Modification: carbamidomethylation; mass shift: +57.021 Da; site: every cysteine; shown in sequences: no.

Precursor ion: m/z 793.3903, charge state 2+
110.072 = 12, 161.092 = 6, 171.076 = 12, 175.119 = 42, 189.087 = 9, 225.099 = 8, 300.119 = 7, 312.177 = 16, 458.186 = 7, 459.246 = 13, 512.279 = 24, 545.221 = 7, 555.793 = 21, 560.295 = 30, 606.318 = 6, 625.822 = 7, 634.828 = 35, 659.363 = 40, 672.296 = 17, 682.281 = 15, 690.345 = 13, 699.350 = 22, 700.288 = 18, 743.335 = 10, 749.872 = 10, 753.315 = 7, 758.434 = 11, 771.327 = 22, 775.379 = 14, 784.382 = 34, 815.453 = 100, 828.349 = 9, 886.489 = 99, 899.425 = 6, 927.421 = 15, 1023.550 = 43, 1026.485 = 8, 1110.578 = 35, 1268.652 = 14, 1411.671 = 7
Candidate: STEGTSHAGVVTFHR
ID confidence: 0.99
Could also be: n/a
Precursor mass error: +1.0 ppm
Explained intensity: 98%
Bond coverage: 14 of 14
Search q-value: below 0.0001
Source protein: Coenzyme Q-binding protein COQ10 START domain-containing protein (FRAAL6787, Q0RAY0)
Species: Frankia alni
Stretches of unproven order: none
Assigned peaks: 110.072 (imm(H)), 161.092 (a2), 171.076 (b2-H2O), 175.119 (y1), 189.087 (b2), 225.099 (internal SH), 300.119 (b3-H2O), 312.177 (y2), 458.186 (b5-H2O), 459.246 (y3), 512.279 (y9(2+)), 545.221 (b6-H2O), 555.793 (y10(2+)), 560.295 (y4), 606.318 (y11(2+)), 625.822 (y12-H2O(2+)), 634.828 (y12(2+)), 659.363 (y5), 672.296 (a7), 682.281 (b7-H2O), 690.345 (y13-H2O(2+)), 699.350 (y13(2+)), 700.288 (b7), 743.335 (a8), 749.872 (y14(2+)), 753.315 (b8-H2O), 758.434 (y6), 771.327 (b8), 784.382 (p-H2O(2+)), 815.453 (y7), 828.349 (b9), 886.489 (y8), 899.425 (a10), 927.421 (b10), 1023.550 (y9), 1026.485 (b11), 1110.578 (y10), 1268.652 (y12), 1411.671 (b14)

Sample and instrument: This one is from Frankia alni ACN14a. Recorded for this sample: strain: ACN14a. Protein digestion was performed with trypsin. The spectra were recorded on Q Exactive.